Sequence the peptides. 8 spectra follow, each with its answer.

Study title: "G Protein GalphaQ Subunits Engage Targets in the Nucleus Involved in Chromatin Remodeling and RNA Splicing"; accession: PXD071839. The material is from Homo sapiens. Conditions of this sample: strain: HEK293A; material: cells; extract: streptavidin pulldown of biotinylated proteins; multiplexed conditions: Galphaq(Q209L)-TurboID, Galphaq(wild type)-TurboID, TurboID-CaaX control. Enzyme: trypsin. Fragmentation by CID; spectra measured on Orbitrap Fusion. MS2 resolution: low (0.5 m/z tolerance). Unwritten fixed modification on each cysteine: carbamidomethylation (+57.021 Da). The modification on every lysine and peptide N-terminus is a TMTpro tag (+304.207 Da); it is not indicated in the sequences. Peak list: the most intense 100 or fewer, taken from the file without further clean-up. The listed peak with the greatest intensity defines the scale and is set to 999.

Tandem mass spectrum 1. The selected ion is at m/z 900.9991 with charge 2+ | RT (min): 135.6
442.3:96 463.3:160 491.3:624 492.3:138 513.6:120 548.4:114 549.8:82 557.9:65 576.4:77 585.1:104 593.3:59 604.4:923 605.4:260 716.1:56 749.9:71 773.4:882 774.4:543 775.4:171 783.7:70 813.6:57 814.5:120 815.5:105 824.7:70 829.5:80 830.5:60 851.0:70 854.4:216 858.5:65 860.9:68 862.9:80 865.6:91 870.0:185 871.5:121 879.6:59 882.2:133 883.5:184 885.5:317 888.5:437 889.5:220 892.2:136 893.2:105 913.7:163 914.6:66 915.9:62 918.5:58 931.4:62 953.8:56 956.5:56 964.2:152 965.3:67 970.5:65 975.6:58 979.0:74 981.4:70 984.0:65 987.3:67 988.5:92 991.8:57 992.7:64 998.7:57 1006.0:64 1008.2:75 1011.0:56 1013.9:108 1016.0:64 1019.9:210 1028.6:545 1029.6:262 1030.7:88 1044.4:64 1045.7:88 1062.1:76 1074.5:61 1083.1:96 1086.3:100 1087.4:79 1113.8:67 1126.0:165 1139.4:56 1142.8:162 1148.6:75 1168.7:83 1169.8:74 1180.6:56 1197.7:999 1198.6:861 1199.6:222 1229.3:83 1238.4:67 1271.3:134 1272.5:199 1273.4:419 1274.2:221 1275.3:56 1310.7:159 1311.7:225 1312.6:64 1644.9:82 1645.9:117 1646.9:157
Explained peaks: 1197.7 (y12); 604.4 (b2); 773.4 (y8); 1198.6 (y12 M+1); 491.3 (b1); 1028.6 (b6); 774.4 (y8 M+1); 888.5 (y9); 1029.6 (b6 M+1); 605.4 (b2 M+1); 889.5 (y9 M+1); 913.7 (b5); 1142.8 (b8); 463.3 (a1); 1310.7 (y13); 492.3 (b1 M+1); 892.2 (parent-H2O^2); 871.5 (y9-NH3); 814.5 (b4); 576.4 (a2); 914.6 (b5 M+1); 970.5 (y10-NH3); 1180.6 (y12-NH3)
Leading candidate: WIPLVN(deam)GGTTQGPR
Confidence in the match: 0.99
Formula: C75[13C]7H130N20[15N]2O23
Mass error: -1.0 ppm
Share of listed intensity explained: 50%
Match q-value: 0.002
Observed mass: 1799.984 Da

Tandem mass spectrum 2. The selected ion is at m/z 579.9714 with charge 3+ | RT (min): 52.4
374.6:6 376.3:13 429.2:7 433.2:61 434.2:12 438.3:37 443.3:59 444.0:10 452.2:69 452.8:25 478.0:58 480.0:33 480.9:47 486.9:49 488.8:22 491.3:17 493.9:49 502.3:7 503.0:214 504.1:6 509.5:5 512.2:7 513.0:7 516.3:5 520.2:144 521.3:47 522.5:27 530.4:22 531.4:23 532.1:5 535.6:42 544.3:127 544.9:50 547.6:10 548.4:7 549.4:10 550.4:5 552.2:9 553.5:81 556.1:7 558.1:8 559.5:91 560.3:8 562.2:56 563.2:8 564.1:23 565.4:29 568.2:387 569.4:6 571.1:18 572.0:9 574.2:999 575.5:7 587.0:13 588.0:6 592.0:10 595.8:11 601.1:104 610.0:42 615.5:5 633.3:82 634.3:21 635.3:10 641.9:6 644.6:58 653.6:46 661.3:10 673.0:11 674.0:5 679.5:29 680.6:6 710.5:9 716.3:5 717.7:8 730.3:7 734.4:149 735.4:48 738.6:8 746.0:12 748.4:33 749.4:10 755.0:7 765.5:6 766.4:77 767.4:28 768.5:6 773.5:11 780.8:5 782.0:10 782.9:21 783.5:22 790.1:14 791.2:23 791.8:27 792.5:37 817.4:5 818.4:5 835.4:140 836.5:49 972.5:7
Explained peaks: 574.2 (parent-H2O^3); 503.0 (b7^2); 734.4 (y8); 520.2 (y6); 835.4 (y9); 544.3 (b8-H2O^2); 601.1 (b9-H2O^2); 633.3 (y7); 553.5 (b8^2); 766.4 (b5); 433.2 (y5); 486.9 (y10^2); 836.5 (y9 M+1); 735.4 (y8 M+1); 521.3 (y6 M+1); 748.4 (b5-H2O); 679.5 (b4); 767.4 (b5 M+1); 530.4 (y11^2); 634.3 (y7 M+1); 434.2 (y5 M+1); 749.4 (b5-H2O M+1); 680.6 (b4 M+1)
Leading candidate: SVSTSHTTISGGGSR
Confidence in the match: 0.99
Formula: C64[13C]7H121N21[15N]2O27
Mass error: -3.1 ppm
Share of listed intensity explained: 58%
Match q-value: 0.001
Observed mass: 1736.892 Da

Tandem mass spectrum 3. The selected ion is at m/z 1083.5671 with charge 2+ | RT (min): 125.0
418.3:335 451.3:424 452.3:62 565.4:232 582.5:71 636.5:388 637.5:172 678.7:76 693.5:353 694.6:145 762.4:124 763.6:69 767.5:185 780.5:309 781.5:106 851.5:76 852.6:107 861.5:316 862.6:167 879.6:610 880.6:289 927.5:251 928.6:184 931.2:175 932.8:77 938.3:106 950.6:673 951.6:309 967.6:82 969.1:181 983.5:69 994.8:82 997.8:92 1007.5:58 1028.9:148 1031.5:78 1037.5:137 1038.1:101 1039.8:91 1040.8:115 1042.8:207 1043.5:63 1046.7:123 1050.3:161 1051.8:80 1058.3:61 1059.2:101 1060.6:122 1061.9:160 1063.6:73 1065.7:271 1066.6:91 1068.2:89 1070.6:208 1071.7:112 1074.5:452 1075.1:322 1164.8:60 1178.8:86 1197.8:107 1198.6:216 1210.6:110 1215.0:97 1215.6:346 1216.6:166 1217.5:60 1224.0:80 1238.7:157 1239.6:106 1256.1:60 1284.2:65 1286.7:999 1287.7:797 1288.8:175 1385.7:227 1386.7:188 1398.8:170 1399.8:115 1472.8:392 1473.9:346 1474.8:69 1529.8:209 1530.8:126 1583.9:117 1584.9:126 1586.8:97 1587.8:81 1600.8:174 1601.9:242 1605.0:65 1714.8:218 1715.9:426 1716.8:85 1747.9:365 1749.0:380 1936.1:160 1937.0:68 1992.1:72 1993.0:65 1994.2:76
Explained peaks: 1286.7 (y8); 1287.7 (y8 M+1); 950.6 (b6); 879.6 (b5); 1074.5 (parent-H2O^2); 451.3 (y1); 1472.8 (y10); 636.5 (y3); 1749.0 (y12 M+1); 1747.9 (y12); 693.5 (b3); 1473.9 (y10 M+1); 1215.6 (y7); 418.3 (b1); 780.5 (b4); 951.6 (b6 M+1); 880.6 (b5 M+1); 927.5 (y5); 565.4 (b2); 1385.7 (y9); 1714.8 (b12); 1198.6 (y7-NH3); 1529.8 (b10); 1070.6 (y6-NH3); 1386.7 (y9 M+1); 767.5 (y4); 928.6 (y5 M+1); 1600.8 (y11); 637.5 (y3 M+1); 1398.8 (b9); 1216.6 (y7 M+1); 1238.7 (b8); 694.6 (b3 M+1); 1530.8 (b10 M+1); 1060.6 (b7-H2O); 1399.8 (b9 M+1); 1071.7 (y6-NH3 M+1); 1239.6 (b8 M+1); 781.5 (b4 M+1); 1586.8 (b11); 1587.8 (b11 M+1); 932.8 (b6-H2O); 851.5 (a5); 452.3 (y1 M+1)
Leading candidate: LFQSVAQCCMGQK as its M+1 isotope
Confidence in the match: 0.99
Formula: C80[13C]14H155N21[15N]4O26S3
Share of listed intensity explained: 64%
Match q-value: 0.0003
Observed mass: 2165.120 Da (M+1 peak)

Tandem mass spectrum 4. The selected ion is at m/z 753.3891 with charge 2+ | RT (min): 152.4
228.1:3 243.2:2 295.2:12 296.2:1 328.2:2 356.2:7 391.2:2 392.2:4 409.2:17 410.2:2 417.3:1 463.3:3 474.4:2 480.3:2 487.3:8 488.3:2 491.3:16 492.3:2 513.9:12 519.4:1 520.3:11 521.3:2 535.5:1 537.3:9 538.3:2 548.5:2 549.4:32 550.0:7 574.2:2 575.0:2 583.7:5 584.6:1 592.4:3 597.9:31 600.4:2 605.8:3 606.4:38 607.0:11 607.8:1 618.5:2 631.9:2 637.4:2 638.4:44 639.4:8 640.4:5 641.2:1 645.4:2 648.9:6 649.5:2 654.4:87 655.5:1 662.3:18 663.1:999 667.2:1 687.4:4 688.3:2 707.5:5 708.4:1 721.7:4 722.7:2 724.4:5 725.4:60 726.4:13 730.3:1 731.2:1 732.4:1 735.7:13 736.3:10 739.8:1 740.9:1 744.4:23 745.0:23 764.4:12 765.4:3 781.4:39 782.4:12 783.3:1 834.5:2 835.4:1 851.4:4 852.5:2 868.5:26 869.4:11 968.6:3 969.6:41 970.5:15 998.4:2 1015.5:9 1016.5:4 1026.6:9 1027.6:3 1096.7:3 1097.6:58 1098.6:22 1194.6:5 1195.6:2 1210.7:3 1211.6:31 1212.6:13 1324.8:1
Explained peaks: 725.4 (b3); 1097.6 (b7); 638.4 (b2); 969.6 (b5); 781.4 (y7); 1211.6 (b8); 868.5 (y8); 744.4 (parent-H2O^2); 1098.6 (b7 M+1); 970.5 (b5 M+1); 726.4 (b3 M+1); 1212.6 (b8 M+1); 782.4 (y7 M+1); 869.4 (y8 M+1); 639.4 (b2 M+1)
Leading candidate: WFSPFGANLY
Confidence in the match: 0.99
Formula: C69[13C]7H101N13[15N]2O17
Mass error: -2.6 ppm
Share of listed intensity explained: 21%
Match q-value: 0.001
Observed mass: 1504.764 Da

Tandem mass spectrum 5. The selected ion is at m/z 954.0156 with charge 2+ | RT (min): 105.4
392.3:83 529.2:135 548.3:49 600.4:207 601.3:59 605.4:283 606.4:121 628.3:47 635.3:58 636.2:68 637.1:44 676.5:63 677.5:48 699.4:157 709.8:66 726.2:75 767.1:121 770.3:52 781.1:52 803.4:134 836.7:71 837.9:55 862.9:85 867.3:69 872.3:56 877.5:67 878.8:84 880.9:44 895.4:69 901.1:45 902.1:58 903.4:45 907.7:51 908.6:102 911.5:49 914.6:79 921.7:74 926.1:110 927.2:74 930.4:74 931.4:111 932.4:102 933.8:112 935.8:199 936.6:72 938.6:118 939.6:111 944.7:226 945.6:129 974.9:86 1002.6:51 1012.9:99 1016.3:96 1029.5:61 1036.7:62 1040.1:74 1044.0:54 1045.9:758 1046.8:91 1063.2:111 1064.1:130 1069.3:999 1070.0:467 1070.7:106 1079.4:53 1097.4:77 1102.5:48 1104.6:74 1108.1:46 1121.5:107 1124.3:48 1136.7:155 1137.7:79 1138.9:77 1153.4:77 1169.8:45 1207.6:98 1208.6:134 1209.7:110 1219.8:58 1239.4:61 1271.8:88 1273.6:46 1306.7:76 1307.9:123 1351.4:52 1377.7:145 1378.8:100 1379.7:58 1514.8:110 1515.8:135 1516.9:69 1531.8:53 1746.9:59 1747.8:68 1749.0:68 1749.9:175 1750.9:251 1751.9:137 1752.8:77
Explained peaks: 944.7 (parent-H2O^2); 600.4 (b3); 699.4 (b4); 1136.7 (y9); 1377.7 (y12); 529.2 (b2); 1514.8 (y13); 1378.8 (y12 M+1); 1207.6 (y10); 1271.8 (b9); 392.3 (b1); 1137.7 (y9 M+1); 1306.7 (y11); 930.4 (b6); 877.5 (y7); 1029.5 (b7); 601.3 (b3 M+1); 635.3 (y5); 1531.8 (b11); 770.3 (b5)
Leading candidate: SHAVACVNQFIISR as its M+1 isotope
Confidence in the match: 0.90
Formula: C77[13C]7H137N23[15N]2O23S
Share of listed intensity explained: 19%
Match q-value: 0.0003
Observed mass: 1906.017 Da (M+1 peak)

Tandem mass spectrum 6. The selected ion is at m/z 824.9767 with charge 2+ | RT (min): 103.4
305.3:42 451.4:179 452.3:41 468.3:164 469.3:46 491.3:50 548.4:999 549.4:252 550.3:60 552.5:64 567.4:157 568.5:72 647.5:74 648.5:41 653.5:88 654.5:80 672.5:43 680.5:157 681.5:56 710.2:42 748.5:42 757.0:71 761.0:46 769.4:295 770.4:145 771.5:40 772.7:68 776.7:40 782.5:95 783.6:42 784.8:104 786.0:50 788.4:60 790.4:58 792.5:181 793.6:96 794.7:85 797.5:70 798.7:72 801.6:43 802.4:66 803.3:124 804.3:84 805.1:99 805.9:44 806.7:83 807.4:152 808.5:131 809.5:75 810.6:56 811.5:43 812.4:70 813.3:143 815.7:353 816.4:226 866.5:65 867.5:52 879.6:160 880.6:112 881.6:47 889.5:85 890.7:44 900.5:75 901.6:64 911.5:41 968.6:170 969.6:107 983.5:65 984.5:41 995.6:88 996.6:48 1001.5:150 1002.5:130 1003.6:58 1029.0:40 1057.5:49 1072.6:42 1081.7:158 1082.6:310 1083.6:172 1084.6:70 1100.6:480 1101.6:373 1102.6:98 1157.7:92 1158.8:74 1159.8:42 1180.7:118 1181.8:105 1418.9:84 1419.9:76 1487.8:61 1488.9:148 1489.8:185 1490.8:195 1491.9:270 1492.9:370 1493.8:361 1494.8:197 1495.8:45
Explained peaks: 815.7 (parent-H2O^2); 451.4 (y1); 968.6 (y6); 468.3 (b1); 1081.7 (y7); 680.5 (b3); 567.4 (b2); 1180.7 (y8); 969.6 (y6 M+1); 1181.8 (y8 M+1); 782.5 (y4); 653.5 (y3); 995.6 (b6); 568.5 (b2 M+1); 866.5 (b5); 552.5 (y2); 681.5 (b3 M+1); 996.6 (b6 M+1); 469.3 (b1 M+1); 783.6 (y4 M+1); 911.5 (y5); 452.3 (y1 M+1)
Leading candidate: YVLGEETTK as its M+1 isotope
Confidence in the match: 0.90
Formula: C62[13C]14H124N12[15N]4O23
Share of listed intensity explained: 20%
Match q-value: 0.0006
Observed mass: 1647.939 Da (M+1 peak)

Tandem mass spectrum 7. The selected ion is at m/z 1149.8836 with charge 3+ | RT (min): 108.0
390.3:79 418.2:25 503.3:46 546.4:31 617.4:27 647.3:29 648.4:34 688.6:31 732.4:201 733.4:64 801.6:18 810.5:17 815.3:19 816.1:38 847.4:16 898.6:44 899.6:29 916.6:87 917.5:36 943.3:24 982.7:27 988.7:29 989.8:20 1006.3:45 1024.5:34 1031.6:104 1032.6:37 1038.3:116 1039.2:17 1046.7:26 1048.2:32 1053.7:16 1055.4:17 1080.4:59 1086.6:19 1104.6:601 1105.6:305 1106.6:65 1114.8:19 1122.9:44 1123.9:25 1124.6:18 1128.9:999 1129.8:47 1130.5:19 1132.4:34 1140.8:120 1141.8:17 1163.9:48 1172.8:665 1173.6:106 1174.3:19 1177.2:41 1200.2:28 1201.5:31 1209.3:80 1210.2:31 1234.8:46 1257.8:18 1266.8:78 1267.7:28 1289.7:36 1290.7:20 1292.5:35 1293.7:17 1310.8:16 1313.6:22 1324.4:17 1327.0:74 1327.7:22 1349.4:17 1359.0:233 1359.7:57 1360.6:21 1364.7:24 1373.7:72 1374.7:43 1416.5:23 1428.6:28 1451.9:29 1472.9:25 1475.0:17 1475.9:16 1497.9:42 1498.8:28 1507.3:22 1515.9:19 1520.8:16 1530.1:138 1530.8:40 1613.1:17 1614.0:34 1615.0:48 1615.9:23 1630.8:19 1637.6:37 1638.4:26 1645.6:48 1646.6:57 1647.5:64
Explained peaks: 1172.8 (b20^2); 1104.6 (y12); 1105.6 (y12 M+1); 1359.0 (b24^2); 732.4 (y8); 1530.1 (b28^2); 1038.3 (b17^2); 1031.6 (b7); 916.6 (b6); 1209.3 (y25^2); 390.3 (y4); 1266.8 (y26^2); 1373.7 (y15); 733.4 (y8 M+1); 898.6 (b6-H2O); 1374.7 (y15 M+1); 1032.6 (b7 M+1); 1289.7 (b9); 917.5 (b6 M+1); 688.6 (b4); 546.4 (b2); 617.4 (b3); 418.2 (b1); 1290.7 (b9 M+1); 1630.8 (b13); 801.6 (b5)
Leading candidate: LQAALDDEEAGGRPAM(ox)EPGN(deam)GSLDLGGDSAGR
Confidence in the match: 0.95
Formula: C134[13C]7H228N40[15N]2O56S
Mass error: +3.2 ppm
Share of listed intensity explained: 49%
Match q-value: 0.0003
Observed mass: 3446.629 Da

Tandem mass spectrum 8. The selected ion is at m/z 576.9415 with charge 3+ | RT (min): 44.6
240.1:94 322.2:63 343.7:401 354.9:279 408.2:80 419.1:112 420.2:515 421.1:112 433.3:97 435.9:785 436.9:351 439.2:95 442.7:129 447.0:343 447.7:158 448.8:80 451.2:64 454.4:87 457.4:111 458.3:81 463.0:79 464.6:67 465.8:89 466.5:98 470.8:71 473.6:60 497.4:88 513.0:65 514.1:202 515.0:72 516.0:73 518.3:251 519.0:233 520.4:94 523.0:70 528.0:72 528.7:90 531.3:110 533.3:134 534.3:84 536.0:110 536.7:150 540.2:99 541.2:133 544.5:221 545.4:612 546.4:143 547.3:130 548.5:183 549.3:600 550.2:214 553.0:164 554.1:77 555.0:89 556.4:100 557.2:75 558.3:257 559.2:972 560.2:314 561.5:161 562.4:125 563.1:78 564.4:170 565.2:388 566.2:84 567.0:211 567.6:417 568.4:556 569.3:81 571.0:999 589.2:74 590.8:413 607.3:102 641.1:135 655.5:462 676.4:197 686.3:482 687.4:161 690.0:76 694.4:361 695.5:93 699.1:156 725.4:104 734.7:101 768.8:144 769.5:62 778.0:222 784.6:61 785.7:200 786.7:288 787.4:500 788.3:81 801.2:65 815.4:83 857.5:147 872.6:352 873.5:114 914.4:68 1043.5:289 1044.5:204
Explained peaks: 571.0 (parent-H2O^3); 549.3 (y5); 420.2 (y4); 686.3 (y6); 655.5 (b9^2); 590.8 (b8^2); 343.7 (y6^2); 694.4 (b4); 1043.5 (b7); 518.3 (y9^2); 778.0 (b12^2); 550.2 (y5 M+1); 1044.5 (b7 M+1); 687.4 (y6 M+1); 699.1 (b10^2); 857.5 (b5); 421.1 (y4 M+1); 531.3 (y5-H2O); 607.3 (b3); 433.3 (b1); 520.4 (b2); 695.5 (b4 M+1); 815.4 (y7); 408.2 (y7^2); 589.2 (b3-H2O); 914.4 (b6)
Leading candidate: QSSSYGQ(deam)HESASR
Confidence in the match: 0.99
Formula: C64[13C]7H110N20[15N]2O28
Mass error: -0.5 ppm
Share of listed intensity explained: 34%
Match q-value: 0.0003
Observed mass: 1727.803 Da